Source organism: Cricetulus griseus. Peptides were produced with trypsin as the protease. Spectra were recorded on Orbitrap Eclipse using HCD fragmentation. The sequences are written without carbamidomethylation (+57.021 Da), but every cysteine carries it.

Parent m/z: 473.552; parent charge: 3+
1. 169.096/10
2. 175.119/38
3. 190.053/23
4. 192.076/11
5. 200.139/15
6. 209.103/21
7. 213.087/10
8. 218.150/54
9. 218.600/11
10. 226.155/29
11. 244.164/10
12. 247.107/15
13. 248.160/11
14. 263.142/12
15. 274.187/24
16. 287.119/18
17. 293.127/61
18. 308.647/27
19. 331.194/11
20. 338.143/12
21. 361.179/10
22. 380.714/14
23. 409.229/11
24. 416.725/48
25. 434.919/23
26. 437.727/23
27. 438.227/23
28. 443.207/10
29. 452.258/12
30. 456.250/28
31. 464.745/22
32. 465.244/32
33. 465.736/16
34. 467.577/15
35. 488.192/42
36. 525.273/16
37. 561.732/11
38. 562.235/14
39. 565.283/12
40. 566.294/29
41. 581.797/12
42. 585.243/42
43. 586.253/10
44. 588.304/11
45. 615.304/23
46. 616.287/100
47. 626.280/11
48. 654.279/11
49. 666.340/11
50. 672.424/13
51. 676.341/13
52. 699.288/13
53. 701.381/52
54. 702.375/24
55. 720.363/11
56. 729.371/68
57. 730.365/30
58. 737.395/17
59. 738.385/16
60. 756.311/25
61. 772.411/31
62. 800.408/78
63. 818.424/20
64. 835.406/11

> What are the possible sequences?
APKPDGPGGGPGGSHM
Est. probability: 99%

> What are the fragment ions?
169.096: b_2 | 287.119: y_2 | 293.127: y_6²⁺ | 488.192: y_5 | 561.732: y_13²⁺ | 562.235: y_13²⁺ iso1 | 566.294: b_6 | 585.243: y_6 | 699.288: y_8 | 720.363: b_8 | 756.311: y_9

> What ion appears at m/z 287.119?
The ion observed at m/z 287.119 is y_2. It represents the last 2 residues (HM), charge 1+.

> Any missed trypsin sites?
No, none.